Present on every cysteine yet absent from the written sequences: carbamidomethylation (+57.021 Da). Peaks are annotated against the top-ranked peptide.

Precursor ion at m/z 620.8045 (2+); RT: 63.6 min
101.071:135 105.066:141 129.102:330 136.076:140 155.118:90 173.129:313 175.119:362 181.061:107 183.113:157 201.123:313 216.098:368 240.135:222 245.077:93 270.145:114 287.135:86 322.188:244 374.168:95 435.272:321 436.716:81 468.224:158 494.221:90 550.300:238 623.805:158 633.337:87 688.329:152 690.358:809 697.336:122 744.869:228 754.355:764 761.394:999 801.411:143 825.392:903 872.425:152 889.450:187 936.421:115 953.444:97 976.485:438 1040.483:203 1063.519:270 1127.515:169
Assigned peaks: 101.071 is Q immonium, 173.129 is a2, 175.119 is y1, 183.113 is b2-H2O, 201.123 is b2, 216.098 is internal-SQ, 270.145 is b3-H2O, 287.135 is internal-SQA, 322.188 is y2, 374.168 is internal-SSQA, 435.272 is y3, 468.224 is y8-H2O²⁺, 550.300 is y4, 633.337 is y5-CH4SO, 690.358 is y6-CH4SO, 697.336 is y5, 754.355 is y6, 761.394 is y7-CH4SO, 825.392 is y7, 889.450 is y8-CH4SO, 936.421 is y8-NH3, 953.444 is y8, 976.485 is y9-CH4SO, 1040.483 is y9, 1063.519 is y10-CH4SO, 1127.515 is y10
Putative peptide: LSSQAGM(+15.99)DIFR - 99%
Elemental formula: C52H85N15O18S
Monoisotopic mass: 1239.5918 Da
Precursor mass error: +2.2 ppm
Backbone bonds with an ion: 10 of 10
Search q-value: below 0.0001
Neutral mass: 1239.594 Da

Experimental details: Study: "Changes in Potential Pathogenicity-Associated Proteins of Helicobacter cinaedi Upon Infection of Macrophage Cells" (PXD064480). The origin of the sample is Helicobacter cinaedi CCUG 18818 = ATCC BAA-847. Sample details: strain: ATCC BAA-847. Digested with trypsin. Spectrometer: Q Exactive HF.